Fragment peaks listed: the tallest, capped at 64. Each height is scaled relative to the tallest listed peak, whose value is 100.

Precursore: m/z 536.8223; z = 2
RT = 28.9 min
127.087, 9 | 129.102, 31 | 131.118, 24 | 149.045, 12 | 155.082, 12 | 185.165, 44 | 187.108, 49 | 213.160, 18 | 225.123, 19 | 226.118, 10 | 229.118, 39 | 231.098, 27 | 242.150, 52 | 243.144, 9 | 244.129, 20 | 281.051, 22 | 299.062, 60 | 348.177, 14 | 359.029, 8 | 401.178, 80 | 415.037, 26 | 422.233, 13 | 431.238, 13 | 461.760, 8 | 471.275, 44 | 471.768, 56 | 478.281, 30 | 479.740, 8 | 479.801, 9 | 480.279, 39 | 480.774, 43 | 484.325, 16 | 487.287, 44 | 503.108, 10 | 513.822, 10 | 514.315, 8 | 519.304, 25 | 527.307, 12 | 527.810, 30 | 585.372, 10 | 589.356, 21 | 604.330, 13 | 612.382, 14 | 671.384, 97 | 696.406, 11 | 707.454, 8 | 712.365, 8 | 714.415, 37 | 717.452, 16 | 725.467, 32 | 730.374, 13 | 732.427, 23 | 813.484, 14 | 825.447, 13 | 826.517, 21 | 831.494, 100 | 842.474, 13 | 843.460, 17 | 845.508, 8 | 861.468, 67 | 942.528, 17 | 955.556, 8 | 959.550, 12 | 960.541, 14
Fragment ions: 348.177 [y3 +TEV], 589.356 [y5 +KI], 717.452 [y6 +K], 831.494 [y7 +N], 959.550 [y8 +Q], 480.279 [y8²⁺], 242.150 [b2 +IQ], 612.382 [b5 +NKK], 725.467 [b6 +I], 826.517 [b7 +T], 955.556 [b8 +E], 478.281 [b8²⁺], 229.118 [y2-H2O], 813.484 [y7-H2O], 942.528 [y8-NH3], 471.275 [y8-H2O²⁺], 471.768 [y8-NH3²⁺], 225.123 [b2-NH3], 707.454 [b6-H2O], 484.325 [internal NKKI]
First choice: IQNKKITEV (99%)
Error: +1.2 ppm; Matched intensity: 36%; Backbone bonds with an ion: 8 of 8; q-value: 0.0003; Protein match: Apolipoprotein B-100 (APOB, P04114); Taxon: Homo sapiens

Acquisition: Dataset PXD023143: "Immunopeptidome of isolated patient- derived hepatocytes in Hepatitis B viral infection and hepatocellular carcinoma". Source organism: Homo sapiens. The sample: extract: HLA-I bound peptides (immunoprecipitation). Enzyme: none (no digestion step). Setup: Orbitrap Fusion Lumos, HCD.